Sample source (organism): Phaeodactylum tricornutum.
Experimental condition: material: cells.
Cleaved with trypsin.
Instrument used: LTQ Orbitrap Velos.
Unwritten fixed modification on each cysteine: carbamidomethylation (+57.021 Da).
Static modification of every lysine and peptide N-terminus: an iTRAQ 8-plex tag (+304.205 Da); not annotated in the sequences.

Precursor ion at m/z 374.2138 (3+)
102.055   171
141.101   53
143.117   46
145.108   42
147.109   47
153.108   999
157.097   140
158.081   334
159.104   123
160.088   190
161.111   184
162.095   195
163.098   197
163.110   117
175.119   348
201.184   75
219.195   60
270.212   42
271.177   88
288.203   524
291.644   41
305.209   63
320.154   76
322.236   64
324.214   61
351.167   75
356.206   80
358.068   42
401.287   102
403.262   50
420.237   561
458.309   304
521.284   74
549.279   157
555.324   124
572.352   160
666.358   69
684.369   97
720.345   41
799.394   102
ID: DENGLLR - 95%
Theoretical neutral mass: 1119.6191 Da
Mass error: +0.4 ppm
Backbone bonds with an ion: 6 of 6
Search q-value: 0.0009
Measured neutral mass: 1119.620 Da
Residues the ladder does not order: none
Peak identities:
102.055   171 "Imm-E"
141.101   53 "?"
143.117   46 "?"
145.108   42 "?"
147.109   47 "?"
153.108   999 "?"
157.097   140 "?"
158.081   334 "?"
159.104   123 "?"
160.088   190 "?"
161.111   184 "?"
162.095   195 "?"
163.098   197 "?"
163.110   117 "?"
175.119   348 "y1"
201.184   75 "?"
219.195   60 "?"
270.212   42 "?"
271.177   88 "y2-NH3"
288.203   524 "y2"
291.644   41 "?"
305.209   63 "?"
320.154   76 "?"
322.236   64 "?"
324.214   61 "?"
351.167   75 "?"
356.206   80 "?"
358.068   42 "?"
401.287   102 "y3"
403.262   50 "?"
420.237   561 "b1"
458.309   304 "y4"
521.284   74 "a2"
549.279   157 "b2"
555.324   124 "y5-NH3"
572.352   160 "y5"
666.358   69 "?"
684.369   97 "y6-NH3"
720.345   41 "b4"
799.394   102 "?"